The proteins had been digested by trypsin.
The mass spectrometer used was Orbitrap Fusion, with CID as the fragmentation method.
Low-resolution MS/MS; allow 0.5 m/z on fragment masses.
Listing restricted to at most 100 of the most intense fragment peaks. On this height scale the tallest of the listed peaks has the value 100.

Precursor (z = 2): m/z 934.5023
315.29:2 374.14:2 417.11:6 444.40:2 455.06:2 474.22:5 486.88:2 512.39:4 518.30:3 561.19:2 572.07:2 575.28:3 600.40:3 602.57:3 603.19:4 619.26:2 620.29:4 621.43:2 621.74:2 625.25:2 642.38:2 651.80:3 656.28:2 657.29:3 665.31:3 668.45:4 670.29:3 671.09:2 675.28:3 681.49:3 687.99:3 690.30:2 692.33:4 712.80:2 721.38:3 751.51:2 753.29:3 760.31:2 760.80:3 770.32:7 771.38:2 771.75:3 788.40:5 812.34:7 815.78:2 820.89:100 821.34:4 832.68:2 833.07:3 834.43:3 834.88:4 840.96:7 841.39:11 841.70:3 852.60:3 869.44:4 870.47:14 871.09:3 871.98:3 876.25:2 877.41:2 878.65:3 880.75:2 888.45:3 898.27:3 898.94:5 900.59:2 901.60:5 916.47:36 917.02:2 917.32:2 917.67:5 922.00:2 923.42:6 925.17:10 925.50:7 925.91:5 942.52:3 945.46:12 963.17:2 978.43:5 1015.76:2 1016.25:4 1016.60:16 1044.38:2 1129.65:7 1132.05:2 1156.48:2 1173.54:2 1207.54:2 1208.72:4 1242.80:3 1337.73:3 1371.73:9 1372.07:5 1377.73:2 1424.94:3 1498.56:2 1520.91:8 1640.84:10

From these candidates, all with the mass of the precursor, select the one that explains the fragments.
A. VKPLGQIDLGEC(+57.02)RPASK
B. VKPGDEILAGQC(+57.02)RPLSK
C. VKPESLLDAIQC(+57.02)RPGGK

B = VKPGDEILAGQC(+57.02)RPLSK.

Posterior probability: 99%
Fragment annotation: 444.40 y4, 600.40 y5, 760.31 y6, 888.45 y7, 945.46 y8, 1016.60 y9, 1129.65 y10, 1371.73 y12, 1640.84 y15, 820.89 y15++, 923.42 b9, 870.47 y7-H2O, 721.38 b7-H2O, 834.43 b8-H2O, 925.17 precursor-H2O++